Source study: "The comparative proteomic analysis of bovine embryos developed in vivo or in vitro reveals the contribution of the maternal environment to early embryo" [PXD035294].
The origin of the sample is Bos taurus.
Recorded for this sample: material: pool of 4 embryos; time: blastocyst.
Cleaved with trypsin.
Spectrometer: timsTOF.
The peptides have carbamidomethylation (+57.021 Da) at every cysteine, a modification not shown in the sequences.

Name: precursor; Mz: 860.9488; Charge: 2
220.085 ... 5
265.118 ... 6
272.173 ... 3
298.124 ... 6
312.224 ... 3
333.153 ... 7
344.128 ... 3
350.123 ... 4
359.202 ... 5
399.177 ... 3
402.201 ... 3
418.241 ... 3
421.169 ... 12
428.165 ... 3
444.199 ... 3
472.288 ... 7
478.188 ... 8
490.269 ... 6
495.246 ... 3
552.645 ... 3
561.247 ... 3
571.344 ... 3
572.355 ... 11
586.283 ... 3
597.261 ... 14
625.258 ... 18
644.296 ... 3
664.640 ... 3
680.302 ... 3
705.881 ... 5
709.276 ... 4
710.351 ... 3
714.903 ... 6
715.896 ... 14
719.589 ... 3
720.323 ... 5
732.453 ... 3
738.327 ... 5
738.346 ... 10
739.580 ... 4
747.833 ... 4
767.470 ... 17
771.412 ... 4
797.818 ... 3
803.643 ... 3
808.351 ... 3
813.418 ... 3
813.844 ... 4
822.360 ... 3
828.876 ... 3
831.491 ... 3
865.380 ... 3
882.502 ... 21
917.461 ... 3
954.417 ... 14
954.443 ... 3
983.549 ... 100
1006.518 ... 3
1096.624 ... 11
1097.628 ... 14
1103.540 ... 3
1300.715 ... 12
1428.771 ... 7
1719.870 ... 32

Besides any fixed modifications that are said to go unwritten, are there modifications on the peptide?
No, there is none to report.

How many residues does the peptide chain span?
The peptide is 15 residues long.

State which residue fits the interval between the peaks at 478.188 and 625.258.
Subtraction gives 147.070, which matches the residue mass of phenylalanine (F) (147.068).

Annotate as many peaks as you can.
y2 +PR at 272.173 | y3 +S at 359.202 | y4 +L at 472.288 | y7 +PVV at 767.470 | y8 +D at 882.502 | y9 +T at 983.549 | y10 +I at 1096.624 | y12 +GF at 1300.715 | y13 +Q at 1428.771 | y13 2+ at 714.903 | b3 +YEQ at 421.169 | b4 +G at 478.188 | b5 +F at 625.258 | b6 +I at 738.346 | b8 +TD at 954.417 | y13-H2O 2+ at 705.881 | b6-H2O at 720.323 | b7-NH3 at 822.360 | a2 at 265.118 | a5 at 597.261 | a6 at 710.351 | int QGF at 333.153 | y10 M+1 at 1097.628

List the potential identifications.
YEQGFITDPVVLSPR (confidence 0.99)

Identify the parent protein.
Inosine-5'-monophosphate dehydrogenase 2 (IMPDH2, Q3SWY3), residues 110 to 124.

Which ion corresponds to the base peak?
That's y9 at m/z 983.549, in other words the last 9 residues (TDPVVLSPR), charge 1+.

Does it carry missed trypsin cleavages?
None were missed.

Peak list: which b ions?
b3, b4, b5, b6 and b8.